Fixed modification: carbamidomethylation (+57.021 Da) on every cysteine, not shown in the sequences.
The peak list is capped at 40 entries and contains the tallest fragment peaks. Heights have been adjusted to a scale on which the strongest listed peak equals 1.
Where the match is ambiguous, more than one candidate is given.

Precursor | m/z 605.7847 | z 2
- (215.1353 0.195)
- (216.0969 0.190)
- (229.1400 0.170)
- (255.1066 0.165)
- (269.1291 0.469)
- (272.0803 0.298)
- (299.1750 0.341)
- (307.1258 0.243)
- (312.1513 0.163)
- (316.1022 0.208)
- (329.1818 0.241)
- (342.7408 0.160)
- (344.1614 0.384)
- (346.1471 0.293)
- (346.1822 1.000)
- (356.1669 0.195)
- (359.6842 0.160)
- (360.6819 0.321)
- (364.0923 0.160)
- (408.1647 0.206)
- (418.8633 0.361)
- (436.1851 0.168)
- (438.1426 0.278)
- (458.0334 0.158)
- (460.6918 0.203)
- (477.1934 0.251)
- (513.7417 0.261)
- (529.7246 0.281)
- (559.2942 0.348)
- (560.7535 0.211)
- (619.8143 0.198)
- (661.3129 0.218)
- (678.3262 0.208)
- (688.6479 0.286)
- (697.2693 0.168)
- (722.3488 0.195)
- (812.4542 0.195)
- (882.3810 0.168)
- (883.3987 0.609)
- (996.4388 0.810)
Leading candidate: TLNCYNVGNR
Certainty: 99%
Other contenders: none in contention
Modified residues: only the fixed ones
Chemical formula: C49H79N17O17S
Precursor mass error: -1.0 ppm
Intensity explained: 31%
Cleavages seen: 5 of 9
Observed mass: 1209.555 Da
Order taken from the database: T1-L2, N6-V7, G8-R10
Ions assigned: 215.14 b2 | 312.15 b3-NH3 | 329.18 b3 | 346.18 y3 | 438.14 int NCY | 559.29 y5 | 722.35 y6 | 882.38 y7 | 996.44 y8

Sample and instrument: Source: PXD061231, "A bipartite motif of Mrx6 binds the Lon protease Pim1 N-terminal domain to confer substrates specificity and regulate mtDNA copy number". Origin (species): Saccharomyces cerevisiae. Conditions of this sample: material: mitochondria. Enzymatic digestion was performed using trypsin. Instrument = impact II. Fragments with a clear isotope pattern were recalculated as singly charged ions.